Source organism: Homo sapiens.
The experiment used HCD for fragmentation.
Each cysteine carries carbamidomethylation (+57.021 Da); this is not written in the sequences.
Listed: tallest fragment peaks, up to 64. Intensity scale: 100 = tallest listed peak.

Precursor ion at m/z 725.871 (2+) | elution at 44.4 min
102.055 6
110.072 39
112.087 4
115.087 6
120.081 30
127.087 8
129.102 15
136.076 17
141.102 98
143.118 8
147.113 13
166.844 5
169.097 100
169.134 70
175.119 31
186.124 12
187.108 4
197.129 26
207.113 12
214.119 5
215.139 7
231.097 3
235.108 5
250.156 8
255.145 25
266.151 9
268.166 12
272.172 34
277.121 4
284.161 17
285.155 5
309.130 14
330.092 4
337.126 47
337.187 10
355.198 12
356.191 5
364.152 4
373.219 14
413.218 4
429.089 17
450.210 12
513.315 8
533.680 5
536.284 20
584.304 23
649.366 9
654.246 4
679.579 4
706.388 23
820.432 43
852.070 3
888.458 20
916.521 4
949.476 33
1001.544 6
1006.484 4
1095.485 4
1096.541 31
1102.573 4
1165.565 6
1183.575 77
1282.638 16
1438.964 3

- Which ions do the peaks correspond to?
  imm. E (102.06) | imm. R-NH3 (112.09) | imm. F (120.08) | imm. Y (136.08) | a2 (141.10) | b2 (169.10) | internal PV-CO (169.13) | y1 (175.12) | internal VS (187.11) | internal PV (197.13) | internal SF-CO (207.11) | internal SF (235.11) | b3-H2O (250.16) | y2-NH3 (255.15) | internal PVS-H2O (266.15) | b3 (268.17) | y2 (272.17) | internal FE (277.12) | internal PVS (284.16) | internal NGI (285.16) | b4-H2O (337.19) | b4 (355.20) | y3-NH3 (356.19) | internal SFE (364.15) | y3 (373.22) | y4 (536.28) | y5 (649.37) | y6 (706.39) | y7 (820.43) | y8 (949.48) | y9 (1096.54) | y10-H2O (1165.57) | y10 (1183.58) | y11 (1282.64)

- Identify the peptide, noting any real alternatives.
  APVSFENGIYTPR
Chance of being right: 99%